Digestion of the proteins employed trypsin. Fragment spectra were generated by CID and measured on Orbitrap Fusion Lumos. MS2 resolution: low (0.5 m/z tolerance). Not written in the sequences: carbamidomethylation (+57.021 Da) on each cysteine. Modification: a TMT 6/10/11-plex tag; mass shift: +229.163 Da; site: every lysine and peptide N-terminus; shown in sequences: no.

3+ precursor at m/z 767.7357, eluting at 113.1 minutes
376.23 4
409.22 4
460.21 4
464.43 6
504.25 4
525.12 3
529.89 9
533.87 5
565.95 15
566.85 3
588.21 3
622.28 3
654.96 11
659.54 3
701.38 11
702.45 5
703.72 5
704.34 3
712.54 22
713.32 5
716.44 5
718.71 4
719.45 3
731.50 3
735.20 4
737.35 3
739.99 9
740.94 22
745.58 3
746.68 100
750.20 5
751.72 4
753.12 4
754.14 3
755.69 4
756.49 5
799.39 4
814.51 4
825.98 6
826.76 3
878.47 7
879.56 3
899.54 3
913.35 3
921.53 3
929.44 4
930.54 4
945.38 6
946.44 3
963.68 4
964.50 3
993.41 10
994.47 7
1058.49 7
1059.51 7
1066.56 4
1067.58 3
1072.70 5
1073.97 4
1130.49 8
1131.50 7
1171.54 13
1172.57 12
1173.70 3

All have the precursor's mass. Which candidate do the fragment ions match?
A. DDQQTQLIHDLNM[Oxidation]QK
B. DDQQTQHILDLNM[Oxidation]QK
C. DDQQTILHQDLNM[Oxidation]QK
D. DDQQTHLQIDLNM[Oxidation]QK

Option A.

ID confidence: 99%
Fragment annotation: 376.23 -> y1+ | 460.21 -> b2+ | 504.25 -> y2+ | 529.89 -> b7++ | 565.95 -> y7++ | 588.21 -> b3+ | 622.28 -> y8++ | 654.96 -> b9++ | 712.54 -> b10++ | 825.98 -> b12++ | 878.47 -> y5+ | 879.56 -> y5+ isotope | 921.53 -> y13++ | 945.38 -> b6+ | 946.44 -> b6+ isotope | 993.41 -> y6+ | 994.47 -> y6+ isotope | 1058.49 -> b7+ | 1130.49 -> y7+ | 1131.50 -> y7+ isotope | 1171.54 -> b8+ | 1172.57 -> b8+ isotope